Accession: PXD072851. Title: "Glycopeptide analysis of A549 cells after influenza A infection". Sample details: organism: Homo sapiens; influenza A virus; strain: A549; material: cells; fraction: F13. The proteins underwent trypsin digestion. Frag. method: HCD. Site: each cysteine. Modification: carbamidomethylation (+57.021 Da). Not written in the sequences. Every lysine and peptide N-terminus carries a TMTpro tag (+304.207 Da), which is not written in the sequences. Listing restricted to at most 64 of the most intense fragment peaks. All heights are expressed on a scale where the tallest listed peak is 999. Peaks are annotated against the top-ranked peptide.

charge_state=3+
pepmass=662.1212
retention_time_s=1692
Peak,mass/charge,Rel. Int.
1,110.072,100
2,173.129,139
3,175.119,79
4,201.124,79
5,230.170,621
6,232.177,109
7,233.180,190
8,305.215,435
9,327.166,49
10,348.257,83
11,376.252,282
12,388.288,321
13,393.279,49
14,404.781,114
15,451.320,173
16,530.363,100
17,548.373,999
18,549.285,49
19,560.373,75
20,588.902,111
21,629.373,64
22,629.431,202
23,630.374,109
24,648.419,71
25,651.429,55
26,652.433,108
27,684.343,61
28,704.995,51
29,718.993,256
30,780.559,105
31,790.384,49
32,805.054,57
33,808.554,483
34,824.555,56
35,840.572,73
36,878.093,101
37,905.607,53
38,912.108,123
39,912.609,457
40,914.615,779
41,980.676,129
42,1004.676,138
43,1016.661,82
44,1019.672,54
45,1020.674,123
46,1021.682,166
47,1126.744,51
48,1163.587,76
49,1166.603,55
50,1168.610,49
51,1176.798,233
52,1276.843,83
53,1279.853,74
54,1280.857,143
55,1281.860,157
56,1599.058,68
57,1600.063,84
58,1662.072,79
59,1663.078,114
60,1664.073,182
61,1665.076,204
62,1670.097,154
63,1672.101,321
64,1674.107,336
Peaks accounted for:
ion	m/z
y1 +K	451.320
y2 +P	548.373
y3 +K	980.676
y5 +PV	1176.798
y5++	588.902
y6++ +K	805.054
b1 +A	376.252
b2 +K	808.554
b2++	404.781
b3 +P	905.607
b4 +V	1004.676
b5++ +K	718.993
y2-H2O	530.363
a1	348.257
a2	780.559
internal KPV	629.431
whole tag	305.215
Best candidate: AKPVKPK - confident
PTMs: only the fixed ones
Elemental formula: C68[13C]28H166N14[15N]8O20
Monoisotopic mass: 1983.3351 Da
Mass error: +3.4 ppm
Intensity explained: 37%
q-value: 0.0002
Species: Homo sapiens
Measured neutral mass: 1983.342 Da